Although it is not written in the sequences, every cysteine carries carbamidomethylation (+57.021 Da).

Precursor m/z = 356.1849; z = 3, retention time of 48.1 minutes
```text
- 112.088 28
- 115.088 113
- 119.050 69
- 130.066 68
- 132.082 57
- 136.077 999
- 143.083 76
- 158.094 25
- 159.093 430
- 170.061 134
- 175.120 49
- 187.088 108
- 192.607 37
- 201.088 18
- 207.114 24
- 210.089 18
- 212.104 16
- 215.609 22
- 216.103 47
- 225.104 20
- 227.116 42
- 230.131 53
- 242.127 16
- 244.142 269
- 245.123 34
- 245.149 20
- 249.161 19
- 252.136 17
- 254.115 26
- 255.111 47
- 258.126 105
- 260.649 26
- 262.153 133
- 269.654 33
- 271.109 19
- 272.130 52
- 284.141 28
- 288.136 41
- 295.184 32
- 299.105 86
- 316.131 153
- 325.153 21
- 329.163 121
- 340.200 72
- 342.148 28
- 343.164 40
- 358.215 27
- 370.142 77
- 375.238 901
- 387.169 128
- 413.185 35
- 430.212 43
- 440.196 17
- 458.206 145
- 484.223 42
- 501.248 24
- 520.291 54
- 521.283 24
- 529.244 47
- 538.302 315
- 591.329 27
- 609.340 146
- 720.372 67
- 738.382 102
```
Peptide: AAWEAYLSR [confident]
Calculated monoisotopic mass: 1065.5243 Da; Precursor error: +8.0 ppm; Share of listed intensity explained: 78%; Bonds covered: 7 of 8; Protein: Uridine 5'-monophosphate synthase (UMPS, P11172); Location: 469-477; Measured neutral mass: 1065.533 Da
Ion assignments: 112.088 (R-NH3 immonium), 115.088 (a2), 136.077 (Y immonium), 143.083 (b2), 158.094 (y1-NH3), 159.093 (W immonium), 175.120 (y1), 201.088 (internal-EA), 230.131 (internal-AW-CO), 244.142 (y2-H2O), 245.123 (y2-NH3), 258.126 (internal-AW), 260.649 (y4-H2O^2), 262.153 (y2), 269.654 (y4^2), 288.136 (internal-WE-CO), 316.131 (internal-WE), 329.163 (b3), 358.215 (y3-NH3), 375.238 (y3), 387.169 (internal-AWE), 430.212 (a4), 440.196 (b4-H2O), 458.206 (b4), 501.248 (a5), 520.291 (y4-H2O), 529.244 (b5), 538.302 (y4), 591.329 (y5-H2O), 609.340 (y5), 720.372 (y6-H2O), 738.382 (y6)

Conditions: Source species: Homo sapiens. The peptides come from proteins digested with trypsin. Fragmentation method: HCD.